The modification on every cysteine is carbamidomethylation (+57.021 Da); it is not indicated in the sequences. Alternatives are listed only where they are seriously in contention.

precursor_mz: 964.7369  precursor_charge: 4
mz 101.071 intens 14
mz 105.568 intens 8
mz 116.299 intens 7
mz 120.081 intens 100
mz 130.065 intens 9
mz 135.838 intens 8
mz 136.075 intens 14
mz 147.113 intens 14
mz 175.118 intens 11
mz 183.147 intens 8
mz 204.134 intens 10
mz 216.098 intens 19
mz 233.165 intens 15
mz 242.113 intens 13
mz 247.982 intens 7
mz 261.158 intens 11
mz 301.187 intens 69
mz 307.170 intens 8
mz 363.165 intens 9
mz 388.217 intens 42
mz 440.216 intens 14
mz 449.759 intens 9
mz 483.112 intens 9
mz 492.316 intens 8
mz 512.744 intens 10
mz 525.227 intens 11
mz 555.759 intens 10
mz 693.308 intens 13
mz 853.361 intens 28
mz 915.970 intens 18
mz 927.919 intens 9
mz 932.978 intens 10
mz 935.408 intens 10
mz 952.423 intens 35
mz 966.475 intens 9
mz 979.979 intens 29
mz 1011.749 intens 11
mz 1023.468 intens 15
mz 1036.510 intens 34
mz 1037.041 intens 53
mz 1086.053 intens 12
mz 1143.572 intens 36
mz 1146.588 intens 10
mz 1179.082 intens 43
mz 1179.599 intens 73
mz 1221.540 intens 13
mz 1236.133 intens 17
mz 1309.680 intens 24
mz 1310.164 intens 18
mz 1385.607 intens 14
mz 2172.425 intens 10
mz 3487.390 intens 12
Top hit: SGPPGEEAQVASQFIADVIEN[+0.9840]SQIIQKEDLCISPGK
Match probability: 25%
Other possibilities: SGPPGEEAQVASQFIADVIENSQ[+0.9840]IIQKEDLCISPGK (prob. 20%); SGPPGEEAQVASQFIADVIENSQIIQKEDLCISPGK as its M+1 isotope (prob. 20%); SGPPGEEAQVASQFIADVIENSQIIQ[+0.9840]KEDLCISPGK (prob. 20%)
Protein's organism: Homo sapiens
Assignments for the leading candidate: immonium F at 120.081; y21++ at 1179.599; y3 at 301.187; y18++ at 1037.041; y4 at 388.217; b10 at 952.423; b9 at 853.361; y23++ at 1309.680; int SQ at 216.098; y16++ at 915.970; y22++ at 1236.133; int FI-CO at 233.165; b11 at 1023.468; y1 at 147.113; immonium Q at 101.071; b14 at 1385.607; b3 at 242.113; b13-NH3 at 1221.540; b6 at 525.227; int FI at 261.158; b10-NH3 at 935.408; y10 at 1146.588; y2 at 204.134; int SQF at 363.165

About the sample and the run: Taxonomy: Homo sapiens. Recorded for this sample: strain: primary erythroid progenitor (CFU-E) cells; material: whole cell lysate; clinical group: healthy donor; treatment: unstimulated, growth factor deprived; method: label-free LC-MS/MS, Q Exactive. Cleaved with trypsin. Ion dissociation was performed by HCD.